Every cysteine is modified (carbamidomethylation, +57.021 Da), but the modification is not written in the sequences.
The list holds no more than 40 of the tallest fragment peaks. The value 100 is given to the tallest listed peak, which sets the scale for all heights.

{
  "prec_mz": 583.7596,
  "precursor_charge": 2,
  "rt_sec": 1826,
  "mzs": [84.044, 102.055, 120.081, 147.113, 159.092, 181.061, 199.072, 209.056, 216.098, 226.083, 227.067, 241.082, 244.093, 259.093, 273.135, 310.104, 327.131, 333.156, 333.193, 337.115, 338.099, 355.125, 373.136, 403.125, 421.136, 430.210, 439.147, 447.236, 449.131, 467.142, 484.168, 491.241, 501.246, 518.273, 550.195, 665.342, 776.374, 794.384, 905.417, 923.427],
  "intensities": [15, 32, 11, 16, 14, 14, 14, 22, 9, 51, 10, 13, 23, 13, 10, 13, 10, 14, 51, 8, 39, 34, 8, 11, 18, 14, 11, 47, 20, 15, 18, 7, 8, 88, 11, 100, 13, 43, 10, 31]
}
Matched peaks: 665.342 is y5, 518.273 is y4, 333.193 is y2, 226.083 is b2-H2O, 447.236 is y3, 794.384 is y6, 355.125 is b3-H2O, 102.055 is a1, 923.427 is y7, 244.093 is b2, 484.168 is b4-H2O, 147.113 is y1, 84.044 is imm. E-H2O, 333.156 is internal FAN, 430.210 is y3-NH3, 159.092 is imm. W, 241.082 is internal EE-H2O, 776.374 is y6-H2O, 259.093 is internal EE, 120.081 is imm. F, 227.067 is b2-NH3, 905.417 is y7-H2O, 216.098 is a2, 373.136 is b3, 501.246 is y4-NH3
Top candidate: ENEEFANWK (confidence 99%)
Modifications: none; Elemental formula: C52H71N13O18; Monoisotopic mass: 1165.5040 Da; Precursor mass error: +0.6 ppm; Neutral mass: 1165.505 Da; Order not shown by the fragments: E1-N2

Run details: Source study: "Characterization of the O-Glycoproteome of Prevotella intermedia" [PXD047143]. Biological source: Prevotella intermedia ATCC 25611 = DSM 20706. Recorded for this sample: strain: ATCC 25611. Protein cleavage by trypsin. The experiment used Orbitrap Fusion Lumos as its mass spectrometer.